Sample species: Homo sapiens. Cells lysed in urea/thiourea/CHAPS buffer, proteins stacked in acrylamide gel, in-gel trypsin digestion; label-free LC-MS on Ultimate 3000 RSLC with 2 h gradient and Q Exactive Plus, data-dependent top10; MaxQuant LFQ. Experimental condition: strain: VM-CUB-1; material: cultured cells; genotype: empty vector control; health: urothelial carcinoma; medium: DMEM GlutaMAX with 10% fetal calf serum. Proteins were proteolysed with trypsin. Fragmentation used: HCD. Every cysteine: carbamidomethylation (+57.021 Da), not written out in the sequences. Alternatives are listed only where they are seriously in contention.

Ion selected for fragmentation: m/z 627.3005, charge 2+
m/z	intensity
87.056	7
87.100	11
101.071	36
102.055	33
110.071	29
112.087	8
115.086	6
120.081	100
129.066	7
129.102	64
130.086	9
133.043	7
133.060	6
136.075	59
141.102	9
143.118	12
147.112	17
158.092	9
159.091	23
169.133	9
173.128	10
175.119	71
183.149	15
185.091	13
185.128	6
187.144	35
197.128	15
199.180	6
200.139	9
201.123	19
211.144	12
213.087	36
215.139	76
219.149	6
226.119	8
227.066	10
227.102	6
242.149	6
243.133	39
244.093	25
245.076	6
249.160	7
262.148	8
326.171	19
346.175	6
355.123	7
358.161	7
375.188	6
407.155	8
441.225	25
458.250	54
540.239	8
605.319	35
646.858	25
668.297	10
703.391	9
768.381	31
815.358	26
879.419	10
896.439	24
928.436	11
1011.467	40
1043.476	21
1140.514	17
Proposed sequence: LEDQYFPWR [high, 99%]
Modifications: none; Chemical formula: C60H80N14O16; Monoisotopic mass: 1252.5877 Da; Mass error: -1.0 ppm; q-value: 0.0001; Protein: RCC1-like G exchanging factor-like protein (RCC1L, Q96I51); Neutral mass: 1252.586 Da; Order not shown by the fragments: P7-W8
Fragment annotation: 120.081 [Imm-F]; 215.139 [a_2]; 175.119 [y_1]; 136.075 [Imm-Y]; 458.250 [y_3]; 1011.467 [y_7]; 243.133 [b_2]; 101.071 [Imm-Q]; 605.319 [y_4]; 102.055 [Imm-E]; 768.381 [y_5]; 441.225 [y_3-NH3]; 244.093 [int DQ]; 896.439 [y_6]; 159.091 [Imm-W]; 1140.514 [y_8]; 879.419 [y_6-NH3]; 227.066 [int ED-H2O]; 158.092 [y_1-NH3]; 407.155 [int DQY]; 112.087 [Imm-R-NH3]; 358.161 [b_3]; 245.076 [int ED]